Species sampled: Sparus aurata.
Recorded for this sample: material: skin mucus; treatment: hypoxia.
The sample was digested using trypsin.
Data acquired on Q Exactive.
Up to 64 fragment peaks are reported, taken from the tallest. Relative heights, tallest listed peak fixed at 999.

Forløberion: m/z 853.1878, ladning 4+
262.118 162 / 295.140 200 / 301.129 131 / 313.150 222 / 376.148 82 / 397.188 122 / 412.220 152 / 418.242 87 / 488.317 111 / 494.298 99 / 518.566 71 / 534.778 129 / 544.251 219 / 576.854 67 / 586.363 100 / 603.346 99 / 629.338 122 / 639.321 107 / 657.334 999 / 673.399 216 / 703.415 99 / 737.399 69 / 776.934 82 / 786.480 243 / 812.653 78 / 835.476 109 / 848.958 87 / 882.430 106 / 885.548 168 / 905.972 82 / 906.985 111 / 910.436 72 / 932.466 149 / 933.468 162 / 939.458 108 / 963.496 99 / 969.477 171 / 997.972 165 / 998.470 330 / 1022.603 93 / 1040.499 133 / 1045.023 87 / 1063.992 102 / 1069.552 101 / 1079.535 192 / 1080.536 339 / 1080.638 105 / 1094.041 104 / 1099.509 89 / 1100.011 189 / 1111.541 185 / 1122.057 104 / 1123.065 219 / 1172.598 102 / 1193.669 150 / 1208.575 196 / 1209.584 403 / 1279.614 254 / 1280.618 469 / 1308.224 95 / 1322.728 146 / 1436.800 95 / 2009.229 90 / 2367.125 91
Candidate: HYTAAIPTNVVGPYDNFNIENGHVLSALINR - secure, 99%
Chemical formula: C153H233N43O46 | Calculated mass: 3408.7215 Da | Precursor mass error: +0.2 ppm | Intensity explained: 41% | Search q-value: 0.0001 | Residues the ladder does not order: H1-Y2, T3-A5, P7-N9, G12-P13, F17-I19, N21-G22, A27-R31
Explained peaks: b6 at 657.334 | y7 at 786.480 | int PTN at 313.150 | b5 at 544.251 | y6 at 673.399 | int PTN-H2O at 295.140 | b9 at 969.477 | y8 at 885.548 | int PTNV at 412.220 | y11 at 1193.669 | y12 at 1322.728 | b2 at 301.129 | b10²⁺ at 534.778 | a6 at 629.338 | b6-H2O at 639.321 | y20²⁺ at 1122.057 | y5 at 586.363 | y17²⁺ at 963.496 | y9 at 1022.603 | y15²⁺ at 848.958 | y18²⁺ at 1045.023 | y16²⁺ at 905.972 | int PYD at 376.148
Probable co-eluting peptide: GFGYAEFDDVDSLLR, charge 2, m/z 852.40; its peaks: b3 at 262.118 | y4 at 488.317 | y5 at 603.346 | y8 at 932.466 | y9 at 1079.535 | y10 at 1208.575 | y11 at 1279.614